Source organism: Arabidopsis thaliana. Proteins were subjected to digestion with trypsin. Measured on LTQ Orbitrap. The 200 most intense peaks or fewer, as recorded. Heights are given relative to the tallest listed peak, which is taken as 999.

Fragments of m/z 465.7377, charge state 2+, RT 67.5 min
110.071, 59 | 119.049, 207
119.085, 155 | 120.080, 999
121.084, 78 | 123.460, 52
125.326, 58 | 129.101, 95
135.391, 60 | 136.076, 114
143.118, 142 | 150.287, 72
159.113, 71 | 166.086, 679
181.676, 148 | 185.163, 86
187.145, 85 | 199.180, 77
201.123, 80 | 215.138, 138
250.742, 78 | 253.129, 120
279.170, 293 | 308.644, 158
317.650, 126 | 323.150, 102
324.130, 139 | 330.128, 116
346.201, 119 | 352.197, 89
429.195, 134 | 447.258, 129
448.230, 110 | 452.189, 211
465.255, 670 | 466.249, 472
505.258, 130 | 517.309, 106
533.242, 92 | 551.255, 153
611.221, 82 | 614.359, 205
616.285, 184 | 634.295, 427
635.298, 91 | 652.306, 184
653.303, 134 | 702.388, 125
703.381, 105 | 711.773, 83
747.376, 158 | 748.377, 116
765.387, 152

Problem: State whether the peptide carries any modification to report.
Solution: No, there is none to report.

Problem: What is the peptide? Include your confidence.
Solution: EGHQVTLF [98%]

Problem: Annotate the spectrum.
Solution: y1 (166.086), y2 (279.170), b3 (324.130), b4 (452.189), b5 (551.255), b6 (652.306), b7 (765.387), b5-H2O (533.242), b6-H2O (634.295), b6-H2O 2+ (317.650), b7-H2O (747.376), TL-CO internal (187.145), VT internal (201.123), TL internal (215.138), imm(H) (110.071), imm(F) (120.080), imm(F) isotope (121.084), b6-H2O isotope (635.298), b7-H2O isotope (748.377)

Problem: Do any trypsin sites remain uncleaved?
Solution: Zero missed sites.